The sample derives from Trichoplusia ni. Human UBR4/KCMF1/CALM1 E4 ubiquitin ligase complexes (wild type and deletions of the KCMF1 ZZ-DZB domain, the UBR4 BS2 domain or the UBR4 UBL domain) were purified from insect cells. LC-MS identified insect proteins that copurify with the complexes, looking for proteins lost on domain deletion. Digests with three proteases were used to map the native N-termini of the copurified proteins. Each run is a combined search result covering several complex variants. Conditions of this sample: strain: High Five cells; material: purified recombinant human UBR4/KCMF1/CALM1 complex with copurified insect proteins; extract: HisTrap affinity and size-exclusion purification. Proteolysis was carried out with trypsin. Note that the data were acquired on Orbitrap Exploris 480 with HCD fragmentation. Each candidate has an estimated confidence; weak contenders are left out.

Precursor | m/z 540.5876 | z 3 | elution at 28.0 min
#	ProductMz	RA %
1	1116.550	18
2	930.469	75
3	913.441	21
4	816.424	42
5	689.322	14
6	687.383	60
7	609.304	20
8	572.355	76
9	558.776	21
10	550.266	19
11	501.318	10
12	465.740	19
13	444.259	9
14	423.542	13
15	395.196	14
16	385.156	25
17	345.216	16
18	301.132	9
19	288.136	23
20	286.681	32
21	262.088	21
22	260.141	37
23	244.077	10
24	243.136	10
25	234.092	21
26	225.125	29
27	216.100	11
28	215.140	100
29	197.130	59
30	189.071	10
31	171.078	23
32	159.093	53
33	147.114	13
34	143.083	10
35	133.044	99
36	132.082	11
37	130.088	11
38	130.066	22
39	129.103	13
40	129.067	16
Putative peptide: ELC[+57.0215]TWNEN[+0.9840]ARPTK (confidence 0.99)
Mods: carbamidomethylation on C3 and deamidation on N8
Formula: C68H106N20O24S
Theoretical neutral mass: 1618.7410 Da
Error: +0.0 ppm
Bond coverage: 10 of 12
Source protein: Uncharacterized protein LOC113496134 (LOC113496134, A0A7E5VRY9)
Protein positions: 83-95
Precursor neutral mass: 1618.741 Da
Fragment matches: y1-H2O (129.10) | y1-NH3 (130.09) | immonium C(cam) (133.04) | y1 (147.11) | immonium W (159.09) | a2 (215.14) | b2-H2O (225.13) | internal-C[+57.0215]T-CO (234.09) | b2 (243.14) | internal-C[+57.0215]T-H2O (244.08) | internal-TW-CO (260.14) | internal-C[+57.0215]T (262.09) | y5²⁺ (286.68) | internal-TW (288.14) | internal-WN (301.13) | y3 (345.22) | b3-H2O (385.16) | y8²⁺ (465.74) | y4 (501.32) | y9-NH3²⁺ (550.27) | y9²⁺ (558.78) | y5 (572.36) | y10²⁺ (609.30) | y6 (687.38) | y11²⁺ (689.32) | y7 (816.42) | y8-NH3 (913.44) | y8 (930.47) | y9 (1116.55)